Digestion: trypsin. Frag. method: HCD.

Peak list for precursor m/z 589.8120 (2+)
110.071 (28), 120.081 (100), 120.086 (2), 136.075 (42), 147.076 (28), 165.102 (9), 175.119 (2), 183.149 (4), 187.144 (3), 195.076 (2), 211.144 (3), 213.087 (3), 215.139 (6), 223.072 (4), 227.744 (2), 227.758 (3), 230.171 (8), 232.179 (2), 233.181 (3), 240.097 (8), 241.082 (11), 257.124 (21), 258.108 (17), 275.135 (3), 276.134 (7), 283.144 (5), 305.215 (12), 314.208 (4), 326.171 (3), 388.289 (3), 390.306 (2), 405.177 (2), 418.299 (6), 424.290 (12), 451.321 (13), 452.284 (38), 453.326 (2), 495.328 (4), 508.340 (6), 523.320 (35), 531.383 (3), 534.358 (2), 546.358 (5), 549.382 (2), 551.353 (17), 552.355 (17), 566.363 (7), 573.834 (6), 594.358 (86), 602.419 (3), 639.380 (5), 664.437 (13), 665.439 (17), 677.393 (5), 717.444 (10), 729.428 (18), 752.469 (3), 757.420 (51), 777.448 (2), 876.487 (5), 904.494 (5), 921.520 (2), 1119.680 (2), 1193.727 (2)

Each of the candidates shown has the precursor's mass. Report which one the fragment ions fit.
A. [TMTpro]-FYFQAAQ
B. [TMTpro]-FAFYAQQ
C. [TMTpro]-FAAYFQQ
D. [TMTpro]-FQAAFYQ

Candidate C. b and y ions matched in the spectrum: 2 for A, 5 for B, 7 for C and 2 for D.

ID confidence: 98%
Identified fragments:
mz,ion
120.08,immonium F
136.08,immonium Y
147.08,y1
257.12,y2-H2O
258.11,y2-NH3
275.14,y2
276.13,internal-FQ
305.22,tag ion
405.18,y3-NH3
424.29,a1
452.28,b1
495.33,a2
523.32,b2
566.36,a3
594.36,b3
729.43,a4
757.42,b4
904.49,b5